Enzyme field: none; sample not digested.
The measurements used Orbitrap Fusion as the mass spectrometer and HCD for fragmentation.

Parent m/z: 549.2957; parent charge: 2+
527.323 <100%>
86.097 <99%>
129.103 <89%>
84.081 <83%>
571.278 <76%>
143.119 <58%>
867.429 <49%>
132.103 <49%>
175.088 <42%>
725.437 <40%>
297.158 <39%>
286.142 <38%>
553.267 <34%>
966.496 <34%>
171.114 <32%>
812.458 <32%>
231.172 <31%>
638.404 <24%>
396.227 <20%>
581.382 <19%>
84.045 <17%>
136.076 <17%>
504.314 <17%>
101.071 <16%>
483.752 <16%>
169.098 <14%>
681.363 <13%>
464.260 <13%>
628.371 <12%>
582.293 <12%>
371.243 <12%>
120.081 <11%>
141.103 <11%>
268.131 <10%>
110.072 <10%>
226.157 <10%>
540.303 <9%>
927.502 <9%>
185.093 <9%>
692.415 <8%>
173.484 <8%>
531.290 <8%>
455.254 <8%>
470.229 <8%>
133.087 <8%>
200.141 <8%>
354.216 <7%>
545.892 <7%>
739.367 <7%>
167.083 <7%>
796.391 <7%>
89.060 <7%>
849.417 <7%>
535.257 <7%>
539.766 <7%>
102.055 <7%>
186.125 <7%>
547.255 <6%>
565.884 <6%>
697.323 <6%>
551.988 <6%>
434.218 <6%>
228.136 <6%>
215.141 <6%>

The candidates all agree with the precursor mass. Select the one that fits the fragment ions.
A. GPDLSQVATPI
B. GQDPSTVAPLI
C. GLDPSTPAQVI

GLDPSTPAQVI (C). Ion types: b and y; matched: 4 for A, 2 for B and 12 for C.

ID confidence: almost certain, 99%
Explained peaks: y1 (132.103) | y2 (231.172) | y5 (527.323) | y6 (628.371) | y8 (812.458) | b2 (171.114) | b3 (286.142) | b5 (470.229) | b6 (571.278) | b8 (739.367) | b9 (867.429) | b10 (966.496) | b3-H2O (268.131) | b6-H2O (553.267) | b9-H2O (849.417) | a2 (143.119) | int. PA-CO (141.103) | int. PS-H2O (167.083) | int. PA (169.098) | int. PS (185.093) | int. QV-CO (200.141) | int. QV (228.136) | int. PAQ (297.158) | int. PAQV (396.227) | int. PSTPAQ (582.293) | imm(Q-NH3) (84.045) | imm(L/I) (86.097) | imm(Q) (101.071)